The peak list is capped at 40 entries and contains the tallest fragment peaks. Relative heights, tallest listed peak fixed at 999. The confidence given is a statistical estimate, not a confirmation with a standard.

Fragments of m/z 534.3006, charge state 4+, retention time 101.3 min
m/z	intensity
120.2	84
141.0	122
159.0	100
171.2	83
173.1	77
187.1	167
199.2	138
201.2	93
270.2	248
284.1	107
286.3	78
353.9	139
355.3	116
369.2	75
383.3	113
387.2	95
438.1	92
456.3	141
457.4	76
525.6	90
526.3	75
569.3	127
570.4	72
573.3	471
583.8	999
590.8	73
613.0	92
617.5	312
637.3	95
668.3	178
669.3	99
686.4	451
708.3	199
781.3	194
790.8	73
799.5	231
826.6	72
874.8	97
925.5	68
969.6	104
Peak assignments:
569.3  y5
353.9  y6 2+ +H
790.8  y13 2+
874.8  y15 2+ +PA
583.8  y15 3+
925.5  y16 2+ +T
617.5  y16 3+
187.1  b2 +AD
286.3  b3 +V
387.2  b4 +T
369.2  b4-H2O
456.3  y4 or b9 2+
781.3  b8-NH3 or y13-H2O 2+
120.2  F immonium
159.0  W immonium
First choice: ADVTPADKLWIFAHLLAPR
Probability: 0.90
Could also be: none close
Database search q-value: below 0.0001
Order taken from the database: A1-D2, P5-A6, D7-A13, L15-R19

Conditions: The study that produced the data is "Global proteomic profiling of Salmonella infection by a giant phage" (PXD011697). Origin (species): Salmonella phage SPN3US. Sample details: material: cells; medium: M9CA medium with glucose. The protein sample was treated with trypsin for digestion. The spectra were recorded on Orbitrap Fusion Lumos. Expect fragment mass errors of up to 0.5 m/z.